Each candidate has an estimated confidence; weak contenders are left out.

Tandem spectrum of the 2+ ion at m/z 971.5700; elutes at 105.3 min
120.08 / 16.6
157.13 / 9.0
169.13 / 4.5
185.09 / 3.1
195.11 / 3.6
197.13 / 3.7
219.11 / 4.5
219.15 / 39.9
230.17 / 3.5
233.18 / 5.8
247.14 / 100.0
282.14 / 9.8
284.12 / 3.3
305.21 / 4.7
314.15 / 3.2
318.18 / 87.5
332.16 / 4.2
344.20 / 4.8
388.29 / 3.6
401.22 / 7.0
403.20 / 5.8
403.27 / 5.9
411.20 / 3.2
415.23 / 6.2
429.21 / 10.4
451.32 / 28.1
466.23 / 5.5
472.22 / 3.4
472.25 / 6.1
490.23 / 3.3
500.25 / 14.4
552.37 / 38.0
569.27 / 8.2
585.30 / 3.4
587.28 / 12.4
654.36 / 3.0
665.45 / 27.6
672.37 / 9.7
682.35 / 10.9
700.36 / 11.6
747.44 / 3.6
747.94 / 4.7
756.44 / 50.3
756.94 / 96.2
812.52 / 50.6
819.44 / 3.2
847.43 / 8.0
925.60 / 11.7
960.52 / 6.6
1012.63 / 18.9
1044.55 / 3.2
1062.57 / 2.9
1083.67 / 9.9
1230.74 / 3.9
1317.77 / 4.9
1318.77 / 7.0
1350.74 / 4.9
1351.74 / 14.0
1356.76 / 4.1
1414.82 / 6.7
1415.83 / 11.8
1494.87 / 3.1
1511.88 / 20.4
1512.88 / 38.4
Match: VFAIPPSFASIFLTK(tmtpro) (high)
Formula: C90[13C]7H149N17[15N]2O22
Calculated mass: 1941.1300 Da
Share of listed intensity explained: 66%
Bond coverage: 13 of 14
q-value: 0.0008
Peak assignments:
- 247.14: b2
- 318.18: b3
- 812.52: y4
- 756.44: y11²⁺
- 219.15: a2
- 552.37: y2
- 451.32: y1
- 665.45: y3
- 1511.88: y11
- 1012.63: y6
- 120.08: immonium F
- 500.25: PPSFA internal
- 587.28: PPSFAS internal
- 925.60: y5
- 429.21: PPSF internal
- 1083.67: y7
- 282.14: PPS internal
- 1318.77: y9 13C
- 1414.82: y10
- 403.20: PSFA internal
- 1317.77: y9
- 747.94: y11-H2O²⁺ 13C
- 305.21: intact tag
- 219.11: FA internal
- 332.16: PSF internal
- 1230.74: y8
- 747.44: y11-H2O²⁺
- 195.11: PP internal
- 490.23: PSFAS internal
- 314.15: PSF-H2O internal
- 185.09: PS internal

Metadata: Source species: Homo sapiens. Cleavage enzyme: trypsin. Instrument and fragmentation method: Orbitrap Exploris 480, HCD.